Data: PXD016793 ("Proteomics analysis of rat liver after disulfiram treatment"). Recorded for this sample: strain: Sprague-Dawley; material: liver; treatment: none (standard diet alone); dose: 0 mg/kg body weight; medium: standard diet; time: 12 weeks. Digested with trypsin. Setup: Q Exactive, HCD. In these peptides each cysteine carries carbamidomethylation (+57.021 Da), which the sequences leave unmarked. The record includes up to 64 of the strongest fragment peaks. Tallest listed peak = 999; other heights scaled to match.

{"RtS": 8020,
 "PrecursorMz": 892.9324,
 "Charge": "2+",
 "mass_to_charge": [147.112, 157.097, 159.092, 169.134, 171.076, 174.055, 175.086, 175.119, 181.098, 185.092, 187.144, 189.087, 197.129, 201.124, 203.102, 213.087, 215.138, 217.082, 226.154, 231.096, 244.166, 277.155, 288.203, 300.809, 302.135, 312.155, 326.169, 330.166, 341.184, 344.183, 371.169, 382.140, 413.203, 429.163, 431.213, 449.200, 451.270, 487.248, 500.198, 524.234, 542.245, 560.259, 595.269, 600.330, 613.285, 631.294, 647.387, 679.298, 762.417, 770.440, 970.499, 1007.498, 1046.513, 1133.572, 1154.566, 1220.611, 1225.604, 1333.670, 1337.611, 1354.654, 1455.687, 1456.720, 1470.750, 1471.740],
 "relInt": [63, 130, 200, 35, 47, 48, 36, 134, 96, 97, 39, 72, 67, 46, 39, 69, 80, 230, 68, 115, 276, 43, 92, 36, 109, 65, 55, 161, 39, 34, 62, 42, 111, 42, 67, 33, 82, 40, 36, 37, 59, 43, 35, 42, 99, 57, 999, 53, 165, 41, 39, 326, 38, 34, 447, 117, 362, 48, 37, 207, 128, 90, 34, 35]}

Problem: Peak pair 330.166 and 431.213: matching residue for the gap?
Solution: For a gap of 101.047, the match is threonine (T), with residue mass 101.048.

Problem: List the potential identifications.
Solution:
1. TDLTEAFNMDPVYLR | 99%

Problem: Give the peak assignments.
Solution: 175.119 is y1 | 288.203 is y2 | 451.270 is y3 | 647.387 is y5 | 762.417 is y6 | 1007.498 is y8 | 1154.566 is y9 | 1225.604 is y10 | 1354.654 is y11 | 1455.687 is y12 | 217.082 is b2 | 330.166 is b3 | 431.213 is b4 | 560.259 is b5 | 631.294 is b6 | 1337.611 is y11-NH3 | 312.155 is b3-H2O | 413.203 is b4-H2O | 542.245 is b5-H2O | 613.285 is b6-H2O | 189.087 is a2 | 169.134 is int PV-CO | 187.144 is int LT-CO | 197.129 is int PV | 203.102 is int TE-CO | 213.087 is int DP | 215.138 is int LT | 231.096 is int TE | 277.155 is int YL | 302.135 is int TEA | 326.169 is int LTE-H2O | 344.183 is int LTE | 449.200 is int TEAF
Another precursor seems to contribute: SPWSM[+15.9949]DENLMHISYEAGILENPK, charge 3, m/z 893.08; its peaks: 147.112 is y1 | 185.092 is b2 | 244.166 is y2 | 371.169 is b3 | 487.248 is y4 | 770.440 is y7 | 1220.611 is y11